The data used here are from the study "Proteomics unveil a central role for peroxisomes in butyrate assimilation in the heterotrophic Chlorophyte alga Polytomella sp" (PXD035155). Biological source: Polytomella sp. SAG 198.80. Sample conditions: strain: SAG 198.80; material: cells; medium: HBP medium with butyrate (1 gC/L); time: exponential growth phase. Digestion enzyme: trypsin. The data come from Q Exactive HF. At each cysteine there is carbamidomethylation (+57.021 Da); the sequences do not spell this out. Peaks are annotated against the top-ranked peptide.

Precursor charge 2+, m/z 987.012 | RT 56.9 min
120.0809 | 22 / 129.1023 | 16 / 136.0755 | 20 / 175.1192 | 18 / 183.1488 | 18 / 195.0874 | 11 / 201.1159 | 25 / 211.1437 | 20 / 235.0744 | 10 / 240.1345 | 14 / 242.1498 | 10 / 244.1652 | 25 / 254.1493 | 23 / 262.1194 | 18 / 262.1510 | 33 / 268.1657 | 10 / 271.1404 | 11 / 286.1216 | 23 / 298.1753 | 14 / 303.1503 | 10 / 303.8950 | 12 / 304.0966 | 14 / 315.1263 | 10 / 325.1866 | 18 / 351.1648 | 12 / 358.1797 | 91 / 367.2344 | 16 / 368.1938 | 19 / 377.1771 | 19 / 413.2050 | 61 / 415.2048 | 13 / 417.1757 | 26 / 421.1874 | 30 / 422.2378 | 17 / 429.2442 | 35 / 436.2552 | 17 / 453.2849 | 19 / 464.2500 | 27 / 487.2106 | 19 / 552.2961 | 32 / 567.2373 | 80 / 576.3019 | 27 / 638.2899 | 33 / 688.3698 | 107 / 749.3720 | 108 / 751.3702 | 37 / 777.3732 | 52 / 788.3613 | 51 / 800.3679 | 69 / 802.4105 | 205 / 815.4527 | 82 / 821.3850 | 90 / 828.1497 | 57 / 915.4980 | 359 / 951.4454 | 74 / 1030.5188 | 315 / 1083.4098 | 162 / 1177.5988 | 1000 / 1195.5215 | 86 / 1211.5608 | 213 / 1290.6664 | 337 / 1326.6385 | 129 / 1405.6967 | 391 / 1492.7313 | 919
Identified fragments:
| m/z | ion |
|---|---|
| 175.12 | y1 +R |
| 262.15 | y2 +S |
| 688.37 | y8 |
| 802.41 | y9 +N |
| 915.50 | y10 +L |
| 1030.52 | y11 +D |
| 1177.60 | y12 +F |
| 1290.67 | y13 +I |
| 1405.70 | y14 +D |
| 1492.73 | y15 +S |
| 271.14 | b3 +VGN |
| 368.19 | b4 +P |
| 429.24 | y4-NH3 |
| 351.16 | b4-NH3 |
| 464.25 | b5-NH3 |
| 129.10 | a2 |
| 183.15 | internal PL-CO |
| 211.14 | internal PL |
| 242.15 | internal GAL |
| 298.18 | internal PLS |
| 325.19 | internal NPL |
| 120.08 | immonium F |
Peptide matches:
- VGNPLSDIFDLNGGAGALSR - 0.99
Theoretical neutral mass: 1972.0014 Da | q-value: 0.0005 | Stretches of unproven order: V1-N3, G13-L18